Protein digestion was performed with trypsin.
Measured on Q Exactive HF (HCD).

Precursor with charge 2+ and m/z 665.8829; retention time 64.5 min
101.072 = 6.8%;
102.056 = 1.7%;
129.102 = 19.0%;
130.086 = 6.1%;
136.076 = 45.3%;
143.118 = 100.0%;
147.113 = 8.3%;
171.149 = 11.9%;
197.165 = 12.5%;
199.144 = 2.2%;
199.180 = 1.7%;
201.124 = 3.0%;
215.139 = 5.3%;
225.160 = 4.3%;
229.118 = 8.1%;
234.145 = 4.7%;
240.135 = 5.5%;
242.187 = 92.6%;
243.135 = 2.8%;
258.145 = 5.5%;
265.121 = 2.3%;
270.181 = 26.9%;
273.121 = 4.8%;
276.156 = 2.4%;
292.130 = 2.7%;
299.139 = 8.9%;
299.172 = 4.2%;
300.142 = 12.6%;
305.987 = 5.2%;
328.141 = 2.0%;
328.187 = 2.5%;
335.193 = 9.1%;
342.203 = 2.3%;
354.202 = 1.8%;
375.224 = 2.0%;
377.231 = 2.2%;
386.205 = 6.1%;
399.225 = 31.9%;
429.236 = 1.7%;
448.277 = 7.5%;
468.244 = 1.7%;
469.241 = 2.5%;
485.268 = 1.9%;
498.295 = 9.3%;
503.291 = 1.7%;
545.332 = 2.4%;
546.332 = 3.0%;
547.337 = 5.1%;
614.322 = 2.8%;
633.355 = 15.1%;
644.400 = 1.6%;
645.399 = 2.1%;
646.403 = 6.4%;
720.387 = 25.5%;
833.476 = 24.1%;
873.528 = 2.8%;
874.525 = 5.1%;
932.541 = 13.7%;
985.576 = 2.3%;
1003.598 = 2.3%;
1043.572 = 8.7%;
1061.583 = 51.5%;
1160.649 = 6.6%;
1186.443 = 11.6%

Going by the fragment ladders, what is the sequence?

Charge 2+ and m/z 665.8829 put the neutral mass of the precursor at 1329.751 Da.

y ions, from the C-terminus, starting at water plus a proton (19.018):
y1 147.113: +128.095 = K
y2 234.145: +87.032 = S
y3 335.193: +101.048 = T
y4 448.277: +113.084 = L/I
y6 633.355: +185.078 = a gap that could be A + N, or G + Q
y7 720.387: +87.032 = S
y8 833.476: +113.089 = L/I
y9 932.541: +99.065 = V
y10 1061.583: +129.042 = E
y11 1160.649: +99.066 = V
Final y -> MH+: 170.11 = L/I with the terminal +57.02

b series, N-terminal residue first, counted from a proton (1.007):
b2 270.181: +269.174 = a gap that could be L/I + R
b3 399.225: +129.044 = E
b4 498.295: +99.070 = V

These steps get as far as [+57.0215]-LVEVLS<gap 185.078>LTSK, leaving the gaps open. Any L could be I.

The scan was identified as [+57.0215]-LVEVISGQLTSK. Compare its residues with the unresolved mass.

The gap of 185.078 is GQ, calculated 185.080.
Total: 1329.750 Da calculated, 1329.751 Da from the precursor.

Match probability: 0.85
Ion assignments: 101.072 immonium Q | 102.056 immonium E | 129.102 y1-H2O | 130.086 y1-NH3 | 143.118 a1 | 147.113 y1 | 201.124 internal IS | 215.139 internal LT | 229.118 internal VE | 234.145 y2 | 240.135 internal ISG-H2O | 242.187 a2 | 258.145 internal ISG | 270.181 b2 | 273.121 internal SGQ | 299.172 internal GQL | 328.187 internal VEV | 335.193 y3 | 342.203 internal EVI | 386.205 internal ISGQ | 399.225 b3 | 429.236 internal EVIS | 448.277 y4 | 498.295 b4 | 633.355 y6 | 720.387 y7 | 833.476 y8 | 932.541 y9 | 1043.572 y10-H2O | 1061.583 y10 | 1160.649 y11